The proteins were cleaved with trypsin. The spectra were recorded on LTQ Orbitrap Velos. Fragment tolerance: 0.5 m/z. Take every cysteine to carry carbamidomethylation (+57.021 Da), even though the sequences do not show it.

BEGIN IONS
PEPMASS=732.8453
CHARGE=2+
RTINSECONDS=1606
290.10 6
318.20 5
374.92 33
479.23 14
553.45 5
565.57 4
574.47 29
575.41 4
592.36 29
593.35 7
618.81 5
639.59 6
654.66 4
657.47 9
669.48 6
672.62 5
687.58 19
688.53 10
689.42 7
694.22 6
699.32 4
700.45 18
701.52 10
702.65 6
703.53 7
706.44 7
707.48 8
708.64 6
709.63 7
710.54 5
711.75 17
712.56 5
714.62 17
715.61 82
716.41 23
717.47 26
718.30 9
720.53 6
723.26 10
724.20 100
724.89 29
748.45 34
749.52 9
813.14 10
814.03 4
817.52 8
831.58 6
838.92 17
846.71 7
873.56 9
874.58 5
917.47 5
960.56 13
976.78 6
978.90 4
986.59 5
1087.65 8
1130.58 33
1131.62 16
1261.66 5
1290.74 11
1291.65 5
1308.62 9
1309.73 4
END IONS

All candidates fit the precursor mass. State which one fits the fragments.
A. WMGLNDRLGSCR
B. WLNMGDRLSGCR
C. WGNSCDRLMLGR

Choose A, WMGLNDRLGSCR.

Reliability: 0.99
Annotated peaks:
479.23: y4
592.36: y5
748.45: y6
374.92: y6²⁺
717.47: b6
873.56: b7
986.59: b8
1130.58: b10
1290.74: b11
960.56: y8-NH3
1261.66: y11-NH3
699.32: b6-H2O
290.10: a2
574.47: y10²⁺ or a5
724.20: precursor-H2O²⁺
593.35: y5 13C
718.30: b6 13C
749.52: y6 13C
874.58: b7 13C
1131.62: b10 13C
1291.65: b11 13C